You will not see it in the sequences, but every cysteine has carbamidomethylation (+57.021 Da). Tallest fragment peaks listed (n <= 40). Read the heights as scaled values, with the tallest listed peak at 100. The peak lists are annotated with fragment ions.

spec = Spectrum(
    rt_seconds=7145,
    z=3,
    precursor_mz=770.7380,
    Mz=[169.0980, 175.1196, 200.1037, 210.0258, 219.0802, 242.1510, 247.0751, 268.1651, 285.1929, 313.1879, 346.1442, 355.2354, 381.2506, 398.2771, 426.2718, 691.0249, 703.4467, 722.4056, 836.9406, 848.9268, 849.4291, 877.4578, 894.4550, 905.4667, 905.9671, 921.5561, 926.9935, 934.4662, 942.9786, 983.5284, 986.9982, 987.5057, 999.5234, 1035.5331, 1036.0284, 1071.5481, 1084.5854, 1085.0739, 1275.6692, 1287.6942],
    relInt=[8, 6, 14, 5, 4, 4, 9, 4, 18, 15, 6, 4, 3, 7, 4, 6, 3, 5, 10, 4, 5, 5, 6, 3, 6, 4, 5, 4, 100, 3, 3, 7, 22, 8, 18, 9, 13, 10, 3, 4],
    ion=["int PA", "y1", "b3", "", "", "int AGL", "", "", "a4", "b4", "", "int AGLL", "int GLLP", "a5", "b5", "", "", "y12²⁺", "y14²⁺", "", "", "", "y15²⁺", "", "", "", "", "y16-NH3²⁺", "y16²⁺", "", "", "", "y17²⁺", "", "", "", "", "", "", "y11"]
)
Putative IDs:
1. AAGLLPDNDRPAFIEELELAR, probability 90%
PTMs: none; Elemental formula: C102H164N28O33; Calculated monoisotopic mass: 2309.2016 Da; Cleavages seen: 8 of 20; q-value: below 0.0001; Neutral mass: 2309.192 Da

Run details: Proteolysis: trypsin. Instrument = Q Exactive.